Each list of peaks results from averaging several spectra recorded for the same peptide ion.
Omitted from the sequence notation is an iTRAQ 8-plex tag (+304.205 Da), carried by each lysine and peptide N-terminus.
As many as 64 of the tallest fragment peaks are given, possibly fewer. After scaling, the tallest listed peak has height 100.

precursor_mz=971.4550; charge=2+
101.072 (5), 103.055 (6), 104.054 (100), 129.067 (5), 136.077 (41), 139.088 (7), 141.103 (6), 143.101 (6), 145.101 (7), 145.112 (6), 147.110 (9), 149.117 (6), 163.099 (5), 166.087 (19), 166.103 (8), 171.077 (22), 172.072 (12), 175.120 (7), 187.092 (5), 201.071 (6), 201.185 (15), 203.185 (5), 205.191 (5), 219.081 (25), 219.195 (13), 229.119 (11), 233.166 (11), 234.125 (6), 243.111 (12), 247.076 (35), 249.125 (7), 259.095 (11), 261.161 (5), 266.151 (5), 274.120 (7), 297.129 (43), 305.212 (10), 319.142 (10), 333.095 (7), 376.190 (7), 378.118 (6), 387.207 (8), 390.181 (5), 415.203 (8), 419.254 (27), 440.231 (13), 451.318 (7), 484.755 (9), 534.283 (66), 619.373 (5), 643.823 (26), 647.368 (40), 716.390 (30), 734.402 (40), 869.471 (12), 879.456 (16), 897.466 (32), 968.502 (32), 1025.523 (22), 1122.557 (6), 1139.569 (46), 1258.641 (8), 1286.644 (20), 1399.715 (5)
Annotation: internal AG-CO (101.072) | imm. M (104.054) | internal AG (129.067) | imm. Y (136.077) | y(1) (166.087) | internal GN (172.072) | internal N[Deamidated]M-CO (219.081) | internal DL (229.119) | internal FL-CO (233.166) | internal AGN (243.111) | internal N[Deamidated]M (247.076) | internal FL (261.161) | y(2) (297.129) | tag ion (305.212) | internal GNF (319.142) | internal FLN[Deamidated] (376.190) | internal N[Deamidated]MM (378.118) | internal AGNF (390.181) | b(1) (419.254) | b(2) (534.283) | a(3) (619.373) | b(3) (647.368) | b(4)-H2O (716.390) | b(4) (734.402) | a(5) (869.471) | b(5)-H2O (879.456) | b(5) (897.466) | b(6) (968.502) | b(7) (1025.523) | b(8) (1139.569) | a(9) (1258.641) | b(9) (1286.644) | b(10) (1399.715)
Candidate peptides:
1. NDLSYAGNFLN[Deamidated]MMF, confident
Formula: C80[13C]7H128N19[15N]O26S2
Backbone bonds with an ion: 12 of 13
Source protein: Citrate synthase (gltA, P0ABH7)
Position in protein: 190-203
Species: Escherichia coli
Stretches of unproven order: N11-M12

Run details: Sampled organism(s): Escherichia coli. Frag. method: HCD.